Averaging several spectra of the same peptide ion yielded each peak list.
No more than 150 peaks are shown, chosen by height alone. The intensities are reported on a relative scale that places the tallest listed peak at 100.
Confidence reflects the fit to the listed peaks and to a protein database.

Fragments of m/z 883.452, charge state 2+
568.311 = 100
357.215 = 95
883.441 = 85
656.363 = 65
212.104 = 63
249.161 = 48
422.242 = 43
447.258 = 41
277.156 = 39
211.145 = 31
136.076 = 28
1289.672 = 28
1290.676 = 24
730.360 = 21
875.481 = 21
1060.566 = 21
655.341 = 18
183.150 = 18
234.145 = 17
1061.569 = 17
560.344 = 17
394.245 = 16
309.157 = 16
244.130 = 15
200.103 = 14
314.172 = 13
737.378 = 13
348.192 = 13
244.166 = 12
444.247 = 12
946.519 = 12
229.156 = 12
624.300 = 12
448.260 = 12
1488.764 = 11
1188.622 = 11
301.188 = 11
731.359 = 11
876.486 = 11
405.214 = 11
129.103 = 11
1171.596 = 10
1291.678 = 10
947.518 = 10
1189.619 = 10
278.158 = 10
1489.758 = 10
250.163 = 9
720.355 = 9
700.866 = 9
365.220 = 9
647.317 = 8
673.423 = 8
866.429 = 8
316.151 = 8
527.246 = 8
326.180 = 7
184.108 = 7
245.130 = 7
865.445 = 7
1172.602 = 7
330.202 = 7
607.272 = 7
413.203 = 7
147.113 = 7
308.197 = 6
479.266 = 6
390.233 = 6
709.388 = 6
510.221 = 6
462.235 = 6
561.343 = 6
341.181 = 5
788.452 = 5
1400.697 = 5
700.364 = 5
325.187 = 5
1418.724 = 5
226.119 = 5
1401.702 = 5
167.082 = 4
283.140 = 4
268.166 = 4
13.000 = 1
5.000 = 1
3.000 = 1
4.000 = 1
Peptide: YLAQ[Deamidated]TQNASDLIGGVSK
P(correct): 99%
Modified residues: deamidation on Q4
Chemical formula: C76H124N20O28
Calculated monoisotopic mass: 1764.8894 Da
Cleavages seen: 14 of 16
Protein match: N-acetylmuramoyl-L-alanine amidase AmiC (amiC, P63883)
Residues: 294-310
Organism: Escherichia coli
Order taken from the database: Y1-L2, G14-V15
Peak assignments: 147.113 y1; 234.145 y2; 390.233 y4; 447.258 y5; 560.344 y6; 673.423 y7; 788.452 y8; 875.481 y9; 946.519 y10; 1060.566 y11; 1188.622 y12; 1289.672 y13; 1418.724 y14; 277.156 b2; 348.192 b3; 129.103 y1-H2O; 1171.596 y12-NH3; 1400.697 y14-H2O; 700.866 y14-H2O 2+; 249.161 a2; 883.441 precursor 2+; 226.119 int. GVS-H2O; 244.130 int. GVS; 314.172 int. LAQ[Deamidated]; 316.151 int. SDL; 136.076 imm(Y); 250.163 a2 isotope; 278.158 b2 isotope; 448.260 y5 isotope; 561.343 y6 isotope; 876.486 y9 isotope; 947.518 y10 isotope; 1061.569 y11 isotope; 1172.602 y12-NH3 isotope; 1189.619 y12 isotope; 1290.676 y13 isotope; 1291.678 y13 2nd isotope; 1401.702 y14-H2O isotope

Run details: Sample source (organism): Escherichia coli. Fragmentation mode: HCD.